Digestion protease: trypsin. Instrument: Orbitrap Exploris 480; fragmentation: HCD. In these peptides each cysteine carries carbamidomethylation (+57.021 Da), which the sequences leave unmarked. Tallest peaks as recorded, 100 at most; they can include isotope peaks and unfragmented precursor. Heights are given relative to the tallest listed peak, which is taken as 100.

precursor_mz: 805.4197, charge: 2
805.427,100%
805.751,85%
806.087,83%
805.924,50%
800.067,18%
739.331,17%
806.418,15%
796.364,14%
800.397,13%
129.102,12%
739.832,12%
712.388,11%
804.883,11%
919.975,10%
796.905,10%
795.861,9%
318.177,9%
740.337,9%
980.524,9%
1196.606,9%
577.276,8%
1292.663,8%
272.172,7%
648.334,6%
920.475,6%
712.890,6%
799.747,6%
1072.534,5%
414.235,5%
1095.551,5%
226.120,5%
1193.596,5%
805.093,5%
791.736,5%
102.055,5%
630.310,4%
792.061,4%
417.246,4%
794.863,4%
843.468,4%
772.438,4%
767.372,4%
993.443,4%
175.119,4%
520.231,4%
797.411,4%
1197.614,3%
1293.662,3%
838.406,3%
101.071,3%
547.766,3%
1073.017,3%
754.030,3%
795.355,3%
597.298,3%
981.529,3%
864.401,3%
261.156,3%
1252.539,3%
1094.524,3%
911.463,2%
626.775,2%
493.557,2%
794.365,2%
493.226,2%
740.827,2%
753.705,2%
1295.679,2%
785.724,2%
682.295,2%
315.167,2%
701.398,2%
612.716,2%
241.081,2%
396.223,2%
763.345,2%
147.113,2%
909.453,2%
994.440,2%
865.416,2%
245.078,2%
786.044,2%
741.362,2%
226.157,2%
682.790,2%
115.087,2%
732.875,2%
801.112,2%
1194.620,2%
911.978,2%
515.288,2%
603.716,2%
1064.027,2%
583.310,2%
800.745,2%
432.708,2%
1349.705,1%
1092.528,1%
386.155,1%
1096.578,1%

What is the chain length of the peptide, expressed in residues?
The peptide has 16 residues.

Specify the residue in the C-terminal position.
K, that is, lysine.

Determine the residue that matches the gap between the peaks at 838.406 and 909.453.
The match is alanine (A): gap 71.047, residue mass 71.037.

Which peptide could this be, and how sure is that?
ADKVTDHAAANVVGNK
Assignment confidence: very strong, 99%

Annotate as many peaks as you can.
129.10 y1-H2O
147.11 y1
261.16 y2
315.17 b3
318.18 y3
396.22 b4-H2O
414.24 b4
417.25 y4
515.29 b5
547.77 b11^2+
597.30 b12^2+
630.31 b6
648.33 y13^2+
701.40 y7
712.39 y14^2+
712.89 y14^2+ isotope
767.37 b7
772.44 y8
796.91 prec-NH3^2+
797.41 prec-NH3^2+ isotope
838.41 b8
843.47 y9
909.45 b9
980.52 y10
981.53 y10 isotope
1094.52 b11
1095.55 y11
1193.60 b12
1196.61 y12
1197.61 y12 isotope
1292.66 b13
1293.66 b13 isotope
1295.68 y13

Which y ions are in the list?
y1, y2, y3, y4, y7, y8, y9, y10, y11, y12, y13 and y14.

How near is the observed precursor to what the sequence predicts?
We calculate m/z 805.4183, so the error is +1.8 ppm.